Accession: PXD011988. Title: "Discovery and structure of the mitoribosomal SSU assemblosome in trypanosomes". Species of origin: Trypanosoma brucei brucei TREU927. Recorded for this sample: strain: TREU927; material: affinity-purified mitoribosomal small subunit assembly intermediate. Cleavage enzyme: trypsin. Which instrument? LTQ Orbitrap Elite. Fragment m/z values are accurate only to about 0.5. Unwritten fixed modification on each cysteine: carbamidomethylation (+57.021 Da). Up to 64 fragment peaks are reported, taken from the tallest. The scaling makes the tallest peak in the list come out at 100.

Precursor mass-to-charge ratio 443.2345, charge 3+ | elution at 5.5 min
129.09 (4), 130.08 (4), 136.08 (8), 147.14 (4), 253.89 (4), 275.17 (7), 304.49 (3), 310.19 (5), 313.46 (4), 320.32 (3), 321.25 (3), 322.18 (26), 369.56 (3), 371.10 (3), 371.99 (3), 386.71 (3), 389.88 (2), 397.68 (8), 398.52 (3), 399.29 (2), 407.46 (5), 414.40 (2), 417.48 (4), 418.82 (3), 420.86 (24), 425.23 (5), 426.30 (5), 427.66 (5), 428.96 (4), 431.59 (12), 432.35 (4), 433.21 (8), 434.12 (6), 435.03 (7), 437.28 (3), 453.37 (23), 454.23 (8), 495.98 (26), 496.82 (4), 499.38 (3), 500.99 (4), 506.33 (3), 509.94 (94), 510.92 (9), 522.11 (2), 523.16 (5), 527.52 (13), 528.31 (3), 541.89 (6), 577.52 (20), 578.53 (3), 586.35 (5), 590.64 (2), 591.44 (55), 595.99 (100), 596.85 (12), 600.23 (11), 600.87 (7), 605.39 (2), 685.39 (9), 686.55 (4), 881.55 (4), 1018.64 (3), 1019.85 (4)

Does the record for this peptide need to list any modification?
Modifications to report: none.

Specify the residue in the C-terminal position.
The residue is lysine (K).

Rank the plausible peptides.
HHRPDVYIYK
Certainty: 99%
Other possibilities: none in contention

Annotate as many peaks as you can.
imm. Y 136.08
y1 147.14
b2 275.17
y2 310.19
b5²⁺ 322.18
b7²⁺ 453.37
b8²⁺ 509.94
y8²⁺ 527.52
y4 586.35
b9²⁺ 591.44
y9²⁺ 595.99
y5 685.39
y5 iso1 686.55
b8 1018.64

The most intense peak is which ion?
The m/z 595.99 peak is y9²⁺, meaning the last 9 residues (HRPDVYIYK), charge 2+.

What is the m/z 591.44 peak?
What appears at m/z 591.44 is b9²⁺, namely the first 9 residues (HHRPDVYIY), charge 2+.